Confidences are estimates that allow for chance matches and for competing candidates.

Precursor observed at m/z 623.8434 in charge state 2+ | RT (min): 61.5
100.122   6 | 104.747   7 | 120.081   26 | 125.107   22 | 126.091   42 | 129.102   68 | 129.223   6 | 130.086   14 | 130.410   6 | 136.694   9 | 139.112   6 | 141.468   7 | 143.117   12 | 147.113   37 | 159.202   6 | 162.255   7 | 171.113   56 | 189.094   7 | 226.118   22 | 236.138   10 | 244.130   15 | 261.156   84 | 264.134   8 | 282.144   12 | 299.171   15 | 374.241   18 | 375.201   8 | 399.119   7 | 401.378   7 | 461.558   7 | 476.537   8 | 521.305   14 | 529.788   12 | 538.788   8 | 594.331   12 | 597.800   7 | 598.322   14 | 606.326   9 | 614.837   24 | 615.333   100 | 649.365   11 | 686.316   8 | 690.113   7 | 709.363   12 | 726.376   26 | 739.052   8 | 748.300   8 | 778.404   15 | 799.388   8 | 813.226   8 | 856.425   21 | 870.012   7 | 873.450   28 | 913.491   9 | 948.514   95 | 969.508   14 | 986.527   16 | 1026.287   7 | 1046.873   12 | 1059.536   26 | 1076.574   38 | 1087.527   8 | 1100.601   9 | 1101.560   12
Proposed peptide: [Acetyl]-KQGLEQFINK (0.99)
Molecular formula: C56H91N15O17
Calculated monoisotopic mass: 1245.6717 Da
Error: +0.4 ppm
Share of listed intensity explained: 72%
Bonds covered: 8 of 9
Measured neutral mass: 1245.672 Da
Order not fixed by the main ion series: G3-L4
Annotated peaks: imm. F at 120.081, y1-H2O at 129.102, y1-NH3 at 130.086, a1 at 143.117, y1 at 147.113, b1 at 171.113, y2-NH3 at 244.130, y2 at 261.156, b2-NH3 at 282.144, b2 at 299.171, y3 at 374.241, int(FIN) at 375.201, y4 at 521.305, y9-H2O^2+ at 529.788, y9^2+ at 538.788, b5 at 598.322, parent-H2O^2+ at 614.837, parent-NH3^2+ at 615.333, y5 at 649.365, b6-NH3 at 709.363, b6 at 726.376, y6 at 778.404, b7-NH3 at 856.425, b7 at 873.450, y8 at 948.514, b8-NH3 at 969.508, b8 at 986.527, y9-NH3 at 1059.536, y9 at 1076.574

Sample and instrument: Species: Homo sapiens. Proteolysis: trypsin. Precursors were fragmented using HCD.